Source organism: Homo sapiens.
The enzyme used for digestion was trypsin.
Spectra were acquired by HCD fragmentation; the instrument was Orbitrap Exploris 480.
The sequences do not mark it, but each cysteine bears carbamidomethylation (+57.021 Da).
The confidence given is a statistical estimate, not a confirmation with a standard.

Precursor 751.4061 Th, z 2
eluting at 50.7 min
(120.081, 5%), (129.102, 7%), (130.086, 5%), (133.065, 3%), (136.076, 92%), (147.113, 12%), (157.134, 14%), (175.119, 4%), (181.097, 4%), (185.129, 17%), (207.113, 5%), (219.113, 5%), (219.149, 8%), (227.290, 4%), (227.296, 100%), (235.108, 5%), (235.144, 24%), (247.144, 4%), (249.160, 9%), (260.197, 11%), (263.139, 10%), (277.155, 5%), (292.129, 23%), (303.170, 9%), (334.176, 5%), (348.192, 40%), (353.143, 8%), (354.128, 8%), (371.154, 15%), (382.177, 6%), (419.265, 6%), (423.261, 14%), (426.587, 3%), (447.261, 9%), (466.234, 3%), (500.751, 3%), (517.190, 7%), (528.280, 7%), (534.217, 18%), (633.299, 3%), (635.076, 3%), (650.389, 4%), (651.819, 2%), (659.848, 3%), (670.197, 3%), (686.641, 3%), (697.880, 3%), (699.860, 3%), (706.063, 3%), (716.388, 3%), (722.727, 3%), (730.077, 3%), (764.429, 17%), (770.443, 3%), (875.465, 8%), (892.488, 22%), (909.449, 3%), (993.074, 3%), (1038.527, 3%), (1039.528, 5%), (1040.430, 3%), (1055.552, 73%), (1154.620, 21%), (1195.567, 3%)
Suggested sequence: LAYVYQNNIYLK, 99%
Modified residues: none; Mass error: -0.0 ppm; Explained intensity: 63%; Taxon: Homo sapiens; Order not shown by the fragments: L1-A2, N8-I9
Fragment assignments: Imm-Y 136.076, y8+ 1055.552, b3+ 348.192, YV-CO internal 235.144, YQ internal 292.129, y7+ 892.488, y9+ 1154.620, b2+ 185.129, y6+ 764.429, y3+ 423.261, a2+ 157.134, y1+ 147.113, y2+ 260.197, YV internal 263.139, b4+ 447.261, IY-CO internal 249.160, y7-NH3+ 875.465, y1-H2O+ 129.102, y8++ 528.280, a4+ 419.265, AY internal 235.108, AY-CO internal 207.113, IY internal 277.155, y1-NH3+ 130.086, AYV internal 334.176, y5+ 650.389, y8-NH3+ 1038.527